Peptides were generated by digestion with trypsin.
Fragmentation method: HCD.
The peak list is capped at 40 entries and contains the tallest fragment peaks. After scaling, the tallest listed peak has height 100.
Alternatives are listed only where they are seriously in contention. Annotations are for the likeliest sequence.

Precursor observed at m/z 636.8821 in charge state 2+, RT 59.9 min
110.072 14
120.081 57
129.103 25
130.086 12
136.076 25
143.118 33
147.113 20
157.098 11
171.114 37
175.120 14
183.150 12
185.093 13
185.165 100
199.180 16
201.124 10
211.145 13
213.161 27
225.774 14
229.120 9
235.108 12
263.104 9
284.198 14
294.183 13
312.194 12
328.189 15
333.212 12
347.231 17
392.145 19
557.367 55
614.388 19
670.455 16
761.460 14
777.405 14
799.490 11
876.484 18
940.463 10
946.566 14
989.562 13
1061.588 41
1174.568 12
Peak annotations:
* 147.113 = y1 +K
* 333.212 = y3 +SV
* 614.388 = y6 +PAI
* 761.460 = y7 +F
* 876.484 = y8 +D
* 989.562 = y9 +L
* 171.114 = b2 +AV
* 284.198 = b3 +L
* 129.103 = y1-H2O
* 130.086 = y1-NH3
* 143.118 = a2
* 120.081 = F immonium
Hits:
1. AVLLDFPAISVK [99%]
PTMs: none
Precursor error: +0.6 ppm
Backbone bonds with an ion: 7 of 11
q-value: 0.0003
Measured neutral mass: 1271.750 Da
Order not fixed by the main ion series: A1-V2, P7-I9, S10-V11
Further peaks fit a co-eluting peptide: VIDFELPITVK/2 at m/z 637.37, with b2 213.161, b3 328.189, y3 347.231, y5 557.367, y6 670.455, y7 799.490, y8 946.566, y9 1061.588